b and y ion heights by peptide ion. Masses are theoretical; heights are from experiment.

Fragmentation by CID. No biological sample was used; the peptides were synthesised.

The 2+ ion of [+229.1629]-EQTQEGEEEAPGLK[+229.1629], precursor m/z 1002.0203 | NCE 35
1. 359.213 6 b1
2. 376.276 19 y1
3. 487.271 8 b2
4. 489.360 6 y2
5. 546.381 6 y3
6. 588.319 9 b3
7. 643.434 100 y4
8. 644.335 7 y10++
9. 714.471 41 y5
10. 716.378 14 b4
11. 843.514 13 y6
12. 845.420 40 b5
13. 902.442 8 b6
14. 972.556 17 y7
15. 1031.484 24 b7
16. 1101.599 3 y8
17. 1158.620 36 y9
18. 1160.527 24 b8
19. 1287.663 13 y10
20. 1289.569 57 b9
21. 1360.607 80 b10
22. 1415.722 4 y11
23. 1457.659 2 b11
24. 1514.681 5 b12
25. 1516.769 9 y12
26. 1627.765 14 b13
27. 1644.828 5 y13

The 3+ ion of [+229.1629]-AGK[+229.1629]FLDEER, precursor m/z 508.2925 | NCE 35
1. 175.119 9 y1
2. 301.207 1 b1
3. 304.162 35 y2
4. 358.229 3 b2
5. 431.781 5 b4++
6. 433.204 19 y3
7. 488.323 9 b5++
8. 545.837 91 b6++
9. 548.231 3 y4
10. 583.324 2 y7++
11. 610.358 100 b7++
12. 611.835 31 y8++
13. 661.315 7 y5
14. 674.879 39 b8++

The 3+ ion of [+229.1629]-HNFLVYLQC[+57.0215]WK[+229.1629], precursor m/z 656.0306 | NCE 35
1. 314.674 5 b3++
2. 361.696 12 y3++
3. 371.216 12 b4++
4. 376.276 38 y1
5. 420.750 36 b5++
6. 425.726 13 y4++
7. 482.268 11 y5++
8. 502.282 49 b6++
9. 558.824 19 b7++
10. 562.355 58 y2
11. 563.799 27 y6++
12. 613.334 5 y7++
13. 622.853 36 b8++
14. 628.340 5 b3
15. 702.868 100 b9++
16. 722.386 58 y3
17. 741.424 7 b4
18. 795.908 27 b10++
19. 840.493 30 b5
20. 850.444 32 y4
21. 963.528 7 y5
22. 1003.556 13 b6
23. 1116.640 10 b7
24. 1126.592 4 y6
25. 1244.699 5 b8

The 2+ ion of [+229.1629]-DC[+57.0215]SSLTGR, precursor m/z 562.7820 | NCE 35
1. 175.119 14 y1
2. 232.140 7 y2
3. 267.156 2 y5++
4. 333.188 14 y3
5. 345.197 80 b1
6. 390.687 1 y7++
7. 446.272 9 y4
8. 505.228 27 b2
9. 533.304 27 y5
10. 592.260 15 b3
11. 620.336 23 y6
12. 679.292 39 b4
13. 780.367 100 y7
14. 792.376 57 b5
15. 893.424 46 b6
16. 950.445 43 b7

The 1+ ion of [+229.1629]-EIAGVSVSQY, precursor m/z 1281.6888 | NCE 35
1. 359.213 3 b1
2. 472.297 27 b2
3. 543.334 36 b3
4. 583.272 2 y5
5. 600.355 56 b4
6. 699.424 100 b5
7. 739.362 2 y7
8. 786.456 66 b6
9. 810.399 4 y8
10. 885.524 51 b7
11. 923.483 6 y9
12. 972.556 58 b8
13. 1100.615 99 b9

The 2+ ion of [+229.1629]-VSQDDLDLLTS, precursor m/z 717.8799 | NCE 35
1. 320.182 15 y3
2. 774.383 15 b5
3. 887.467 23 b6
4. 1002.494 85 b7
5. 1115.578 100 b8
6. 1228.662 77 b9

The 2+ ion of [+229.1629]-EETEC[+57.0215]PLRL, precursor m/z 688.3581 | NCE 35
1. 288.203 1 y2
2. 359.213 19 b1
3. 394.210 2 y6++
4. 444.734 1 y7++
5. 488.255 28 b2
6. 498.340 11 y4
7. 589.303 14 b3
8. 622.811 100 b8++
9. 658.370 67 y5
10. 718.346 52 b4
11. 787.413 15 y6
12. 878.376 46 b5
13. 888.461 27 y7
14. 975.429 2 b6
15. 1017.503 17 y8
16. 1088.513 12 b7

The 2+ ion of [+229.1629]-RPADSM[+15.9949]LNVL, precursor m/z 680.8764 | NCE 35
1. 386.271 8 b1
2. 452.231 3 b6++
3. 508.773 5 b7++
4. 554.361 1 b3
5. 565.795 58 b8++
6. 615.329 100 b9++
7. 669.388 31 b4
8. 692.365 2 y6
9. 903.456 2 b6
10. 975.482 5 y9
11. 1016.540 3 b7
12. 1130.583 3 b8

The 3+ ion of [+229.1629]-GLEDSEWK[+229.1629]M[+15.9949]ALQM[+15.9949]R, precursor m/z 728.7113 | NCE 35
1. 644.345 100 b4
2. 662.857 33 y8++
3. 702.382 67 b8++
4. 770.894 100 y10++

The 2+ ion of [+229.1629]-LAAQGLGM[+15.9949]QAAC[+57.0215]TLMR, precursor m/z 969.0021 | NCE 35
1. 306.159 8 y2
2. 343.254 41 b1
3. 414.291 45 b2
4. 419.243 5 y3
5. 475.731 1 y8++
6. 485.328 52 b3
7. 520.291 12 y4
8. 549.249 1 y9++
9. 613.387 78 b4
10. 634.301 4 y11++
11. 670.409 51 b5
12. 680.322 29 y5
13. 726.841 3 y13++
14. 751.359 37 y6
15. 762.360 3 y14++
16. 783.493 100 b6
17. 797.879 4 y15++
18. 822.396 26 y7
19. 840.514 37 b7
20. 950.455 44 y8
21. 987.549 10 b8
22. 1097.490 16 y9
23. 1115.608 21 b9
24. 1154.511 74 y10
25. 1186.645 18 b10
26. 1257.682 25 b11
27. 1267.596 18 y11
28. 1324.617 63 y12
29. 1417.713 10 b12
30. 1452.676 27 y13
31. 1518.761 5 b13
32. 1523.713 33 y14
33. 1594.750 42 y15
34. 1631.845 11 b14
35. 1762.885 14 b15

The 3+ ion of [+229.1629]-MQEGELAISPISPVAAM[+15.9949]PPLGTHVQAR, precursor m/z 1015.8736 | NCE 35
1. 374.215 1 y3
2. 473.283 2 y4
3. 489.269 3 b2
4. 538.304 18 y10++
5. 610.342 3 y5
6. 611.822 3 y11++
7. 618.312 3 b3
8. 647.340 2 y12++
9. 675.333 1 b4
10. 682.859 3 y13++
11. 711.390 2 y6
12. 768.411 8 y7
13. 780.919 7 y15++
14. 804.376 10 b5
15. 824.435 4 y16++
16. 881.495 3 y8
17. 917.460 9 b6
18. 929.504 6 y18++
19. 973.020 7 y19++
20. 978.548 9 y9
21. 988.497 17 b7
22. 1065.080 1 y21++
23. 1075.601 100 y10
24. 1101.581 44 b8
25. 1188.613 41 b9
26. 1214.655 2 y24++
27. 1222.636 13 y11
28. 1287.169 1 b23++
29. 1293.673 12 y12
30. 1336.703 5 b24++
31. 1364.710 7 y13
32. 1398.750 15 b11
33. 1400.732 6 b25++
34. 1436.251 3 b26++
35. 1463.779 1 y14
36. 1485.782 15 b12
37. 1560.832 9 y15
38. 1647.864 3 y16
39. 1681.903 4 b14
40. 1752.940 2 b15
41. 1823.977 2 b16
42. 1858.000 1 y18
43. 1971.013 6 b17

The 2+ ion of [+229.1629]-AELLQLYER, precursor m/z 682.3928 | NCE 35
1. 301.207 20 b1
2. 304.162 4 y2
3. 430.250 60 b2
4. 467.225 11 y3
5. 543.334 54 b3
6. 580.309 15 y4
7. 656.418 49 b4
8. 708.367 20 y5
9. 784.477 100 b5
10. 821.452 33 y6
11. 897.561 76 b6
12. 934.536 56 y7
13. 1060.624 30 b7
14. 1063.578 39 y8
15. 1189.667 53 b8

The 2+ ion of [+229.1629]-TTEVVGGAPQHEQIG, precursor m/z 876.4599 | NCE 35
1. 561.308 7 b3
2. 583.283 5 y5
3. 653.851 14 b11++
4. 660.377 10 b4
5. 718.373 45 b12++
6. 759.445 16 b5
7. 782.402 100 b13++
8. 808.395 23 y7
9. 816.466 9 b6
10. 838.944 92 b14++
11. 936.453 2 y9
12. 944.525 40 b8
13. 993.475 7 y10
14. 1041.578 1 b9
15. 1092.543 3 y11
16. 1169.636 11 b10
17. 1191.612 2 y12
18. 1306.695 3 b11
19. 1435.738 1 b12

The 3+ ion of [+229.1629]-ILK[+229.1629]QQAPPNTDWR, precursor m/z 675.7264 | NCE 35
1. 343.254 4 b1
2. 361.198 66 y2
3. 407.302 2 b3++
4. 443.214 3 y7++
5. 456.338 2 b2
6. 471.331 4 b4++
7. 535.360 18 b5++
8. 570.879 35 b6++
9. 577.273 2 y4
10. 619.405 5 b7++
11. 667.932 6 b8++
12. 691.316 1 y5
13. 724.953 2 b9++
14. 775.477 2 b10++
15. 785.420 3 y11++
16. 788.369 2 y6
17. 813.596 1 b3
18. 832.990 100 b11++
19. 841.962 3 y12++
20. 885.421 12 y7
21. 926.030 3 b12++
22. 941.655 1 b4
23. 956.458 3 y8
24. 1069.713 3 b5
25. 1140.750 16 b6